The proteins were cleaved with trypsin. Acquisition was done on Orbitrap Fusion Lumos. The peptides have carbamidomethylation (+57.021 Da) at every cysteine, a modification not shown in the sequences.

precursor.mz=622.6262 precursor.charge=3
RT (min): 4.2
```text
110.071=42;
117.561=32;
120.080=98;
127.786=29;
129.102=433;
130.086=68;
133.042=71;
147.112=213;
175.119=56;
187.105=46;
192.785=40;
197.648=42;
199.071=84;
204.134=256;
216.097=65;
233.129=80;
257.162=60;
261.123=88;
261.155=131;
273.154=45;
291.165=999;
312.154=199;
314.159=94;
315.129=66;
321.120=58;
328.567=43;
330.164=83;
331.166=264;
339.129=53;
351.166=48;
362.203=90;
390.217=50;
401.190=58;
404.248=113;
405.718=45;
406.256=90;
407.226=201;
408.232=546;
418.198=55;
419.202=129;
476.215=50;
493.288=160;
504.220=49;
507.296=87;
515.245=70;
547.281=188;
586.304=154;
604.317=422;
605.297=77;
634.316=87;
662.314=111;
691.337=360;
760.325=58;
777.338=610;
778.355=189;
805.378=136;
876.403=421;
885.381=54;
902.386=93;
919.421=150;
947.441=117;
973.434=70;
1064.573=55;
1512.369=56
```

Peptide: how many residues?
17 residues in total.

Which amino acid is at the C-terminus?
K, lysine.

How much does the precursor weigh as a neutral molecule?
The expression (m/z − 1.00728) × 3 evaluates to 1864.857 Da.

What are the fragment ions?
{"120.080": "b2-H2O²⁺", "129.102": "y1-H2O", "130.086": "y1-NH3", "147.112": "y1", "257.162": "b2", "261.155": "y2", "515.245": "b4", "547.281": "y5", "634.316": "y6", "662.314": "b5", "691.337": "y7", "777.338": "b6", "805.378": "y8", "876.403": "b7", "902.386": "y9-NH3", "919.421": "y9", "947.441": "b8", "973.434": "y10-NH3"}

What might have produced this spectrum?
KQEEFDVANNGSSQANK (0.99)